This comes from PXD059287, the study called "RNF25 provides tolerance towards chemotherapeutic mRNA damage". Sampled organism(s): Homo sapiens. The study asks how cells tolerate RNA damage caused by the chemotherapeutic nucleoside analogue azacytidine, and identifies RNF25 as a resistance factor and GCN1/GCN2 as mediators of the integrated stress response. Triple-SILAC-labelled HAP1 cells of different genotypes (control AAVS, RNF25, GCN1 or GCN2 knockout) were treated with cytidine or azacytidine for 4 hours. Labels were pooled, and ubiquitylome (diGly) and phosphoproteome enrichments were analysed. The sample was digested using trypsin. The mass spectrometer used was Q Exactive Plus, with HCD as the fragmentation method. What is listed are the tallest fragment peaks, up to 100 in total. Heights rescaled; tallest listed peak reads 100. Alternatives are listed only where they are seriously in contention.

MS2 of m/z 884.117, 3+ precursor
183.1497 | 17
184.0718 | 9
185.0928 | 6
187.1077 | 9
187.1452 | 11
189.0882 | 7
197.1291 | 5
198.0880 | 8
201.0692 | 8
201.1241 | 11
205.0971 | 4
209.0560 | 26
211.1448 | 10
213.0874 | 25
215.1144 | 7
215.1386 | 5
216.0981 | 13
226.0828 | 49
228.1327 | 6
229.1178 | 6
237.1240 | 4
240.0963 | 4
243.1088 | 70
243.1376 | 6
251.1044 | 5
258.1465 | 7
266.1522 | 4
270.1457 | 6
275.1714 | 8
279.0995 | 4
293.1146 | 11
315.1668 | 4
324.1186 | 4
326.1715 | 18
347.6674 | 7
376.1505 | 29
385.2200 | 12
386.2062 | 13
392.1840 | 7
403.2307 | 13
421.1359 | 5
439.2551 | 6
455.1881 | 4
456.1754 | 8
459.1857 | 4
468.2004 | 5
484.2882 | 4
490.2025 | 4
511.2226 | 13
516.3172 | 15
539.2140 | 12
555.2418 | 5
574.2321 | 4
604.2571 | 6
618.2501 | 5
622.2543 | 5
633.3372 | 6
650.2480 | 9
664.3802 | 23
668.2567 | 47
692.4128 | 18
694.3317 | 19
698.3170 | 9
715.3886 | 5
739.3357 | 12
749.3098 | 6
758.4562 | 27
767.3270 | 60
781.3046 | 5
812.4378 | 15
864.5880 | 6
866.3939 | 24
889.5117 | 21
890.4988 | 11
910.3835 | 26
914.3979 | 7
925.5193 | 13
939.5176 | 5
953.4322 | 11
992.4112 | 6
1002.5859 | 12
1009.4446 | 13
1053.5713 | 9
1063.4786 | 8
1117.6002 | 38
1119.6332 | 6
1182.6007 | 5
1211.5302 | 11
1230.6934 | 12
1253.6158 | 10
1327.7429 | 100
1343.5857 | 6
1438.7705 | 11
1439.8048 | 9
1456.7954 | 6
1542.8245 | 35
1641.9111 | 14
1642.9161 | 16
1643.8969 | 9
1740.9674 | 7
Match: NQPDYYEVVSQPIDLMK(+114.04)IQQK [0.99]
Chemical formula: C117H184N30O38S
Calculated monoisotopic mass: 2649.3109 Da
Explained intensity: 56%
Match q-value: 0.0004
From protein: Protein polybromo-1 (PBRM1, Q86U86)
Location: 80-100
Observed mass: 2649.329 Da
Order not shown by the fragments: N1-Q2, P3-D4, S10-Q11, L15-M16, Q20-K21
Assigned peaks: a2 at 215.1144; b2-NH3 at 226.0828; b2 at 243.1088; y2-NH3 at 258.1465; y2 at 275.1714; internal VSQ at 315.1668; internal PID at 326.1715; internal PDY at 376.1505; y3-H2O at 385.2200; y3-NH3 at 386.2062; internal YEV at 392.1840; y3 at 403.2307; internal PIDL at 439.2551; b4 at 455.1881; internal YYE at 456.1754; internal K(+114.04)IQ at 484.2882; y4 at 516.3172; internal PDYY at 539.2140; internal YYEV at 555.2418; b5 at 618.2501; y10^2 at 664.3802; internal PDYYE at 668.2567; y5 at 758.4562; internal PDYYEV at 767.3270; b6 at 781.3046; y13-H2O^2 at 812.4378; b8-NH3 at 992.4112; y7 at 1002.5859; b8 at 1009.4446; y8 at 1117.6002; y9 at 1230.6934; y10 at 1327.7429; y11-NH3 at 1438.7705; y12 at 1542.8245; y13 at 1641.9111; y13 iso1 at 1642.9161; y14 at 1740.9674